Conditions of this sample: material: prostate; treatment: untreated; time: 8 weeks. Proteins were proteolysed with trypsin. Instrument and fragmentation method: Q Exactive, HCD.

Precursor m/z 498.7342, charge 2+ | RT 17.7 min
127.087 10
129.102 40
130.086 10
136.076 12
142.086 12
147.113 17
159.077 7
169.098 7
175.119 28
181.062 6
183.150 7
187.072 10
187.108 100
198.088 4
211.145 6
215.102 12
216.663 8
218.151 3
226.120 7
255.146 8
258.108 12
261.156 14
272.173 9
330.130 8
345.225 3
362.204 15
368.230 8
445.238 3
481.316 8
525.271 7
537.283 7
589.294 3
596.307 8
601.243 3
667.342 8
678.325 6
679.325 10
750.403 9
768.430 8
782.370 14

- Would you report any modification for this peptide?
  No, there is none to report.

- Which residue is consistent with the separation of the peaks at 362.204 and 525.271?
  The gap amounts to 163.067; the matching residue is tyrosine (Y) at residue mass 163.063.

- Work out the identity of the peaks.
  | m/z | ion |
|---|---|
| 129.10 | y1-H2O |
| 130.09 | y1-NH3 |
| 136.08 | imm Y |
| 147.11 | y1 |
| 159.08 | int(DA-CO) |
| 187.07 | int(DA) |
| 187.11 | a2 |
| 215.10 | b2 |
| 258.11 | int(DAA) |
| 261.16 | y2 |
| 330.13 | b3 |
| 362.20 | y3 |
| 525.27 | y4 |
| 596.31 | y5 |
| 667.34 | y6 |
| 782.37 | y7 |

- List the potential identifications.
  1. DVDAAYTNK (confident)

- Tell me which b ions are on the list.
  b2 and b3.

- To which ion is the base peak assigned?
  m/z 187.108 represents a2, namely the first 2 residues (DV), charge 1+, minus CO.

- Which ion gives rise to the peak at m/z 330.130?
  At m/z 330.130: b3, corresponding to the first 3 residues (DVD), charge 1+.

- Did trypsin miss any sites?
  Missed cleavages: none.